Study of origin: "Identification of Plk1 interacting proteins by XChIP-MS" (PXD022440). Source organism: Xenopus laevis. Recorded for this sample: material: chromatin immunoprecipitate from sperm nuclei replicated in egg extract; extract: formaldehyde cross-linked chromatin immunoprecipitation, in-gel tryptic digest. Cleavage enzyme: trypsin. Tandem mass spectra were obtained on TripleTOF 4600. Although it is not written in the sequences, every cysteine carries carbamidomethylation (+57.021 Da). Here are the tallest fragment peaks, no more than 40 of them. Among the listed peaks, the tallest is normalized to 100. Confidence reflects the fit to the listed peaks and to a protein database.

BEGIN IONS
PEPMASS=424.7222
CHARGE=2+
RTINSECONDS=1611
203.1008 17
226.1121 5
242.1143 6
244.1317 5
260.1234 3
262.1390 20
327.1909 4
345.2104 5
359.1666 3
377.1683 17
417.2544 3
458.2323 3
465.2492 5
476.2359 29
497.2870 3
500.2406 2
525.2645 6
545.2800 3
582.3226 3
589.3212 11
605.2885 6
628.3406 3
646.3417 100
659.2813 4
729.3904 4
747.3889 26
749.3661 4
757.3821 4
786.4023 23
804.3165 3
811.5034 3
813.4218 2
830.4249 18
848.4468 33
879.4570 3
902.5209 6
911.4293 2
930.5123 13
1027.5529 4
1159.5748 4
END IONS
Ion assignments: b2 203.1008, b3-H2O 242.1143, y2-H2O 244.1317, b3 260.1234, y2 262.1390, y3 377.1683, y4-H2O 458.2323, y4 476.2359, y5 589.3212, y6-H2O 628.3406, y6 646.3417, y7-H2O 729.3904, y7 747.3889
Rank 1: TTGIVDDK, confident, 99%
PTMs: none
Molecular formula: C35H61N9O15
Calculated monoisotopic mass: 847.4287 Da
Precursor error: +1.3 ppm
Share of listed intensity explained: 58%
Backbone bonds with an ion: 6 of 7